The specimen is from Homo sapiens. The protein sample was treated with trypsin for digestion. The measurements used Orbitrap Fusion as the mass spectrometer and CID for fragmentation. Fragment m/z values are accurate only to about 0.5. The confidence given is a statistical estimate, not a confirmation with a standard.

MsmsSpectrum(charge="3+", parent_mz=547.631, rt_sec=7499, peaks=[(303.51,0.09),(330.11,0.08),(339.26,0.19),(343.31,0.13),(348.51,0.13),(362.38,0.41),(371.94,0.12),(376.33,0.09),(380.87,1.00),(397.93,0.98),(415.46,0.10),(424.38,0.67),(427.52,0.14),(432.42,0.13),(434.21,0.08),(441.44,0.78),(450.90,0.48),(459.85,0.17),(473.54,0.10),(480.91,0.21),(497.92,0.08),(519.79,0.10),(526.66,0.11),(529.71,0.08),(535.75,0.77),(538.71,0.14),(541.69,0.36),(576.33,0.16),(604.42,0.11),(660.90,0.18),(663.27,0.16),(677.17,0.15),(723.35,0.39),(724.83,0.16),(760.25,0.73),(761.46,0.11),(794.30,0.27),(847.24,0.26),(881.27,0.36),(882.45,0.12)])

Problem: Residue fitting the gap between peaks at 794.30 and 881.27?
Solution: Peak-to-peak difference 86.97; matches serine (S), residue mass 87.03.

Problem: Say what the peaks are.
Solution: y3 434.21 | y5 663.27 | y6 760.25 | y6(2+) 380.87 | y7 847.24 | y7(2+) 424.38 | y8(2+) 459.85 | b1 343.31 | b4 723.35 | b5 794.30 | b6 881.27 | b6(2+) 441.44 | b9(2+) 604.42 | b7-H2O(2+) 480.91 | b10-H2O(2+) 660.90 | b11-H2O(2+) 724.83 | precursor-H2O(3+) 541.69 | b6 iso1 882.45

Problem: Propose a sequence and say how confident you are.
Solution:
* [TMT6plex]-LPPWASPQTMQR	0.99

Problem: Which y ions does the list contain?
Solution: y3, y5, y6, y7 and y8.

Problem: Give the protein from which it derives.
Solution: Lysosomal acid phosphatase (ACP2, P11117), residues 220 to 231.

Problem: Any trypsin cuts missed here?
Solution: There are none.

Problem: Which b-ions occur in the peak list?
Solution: b1, b4, b5, b6 and b9.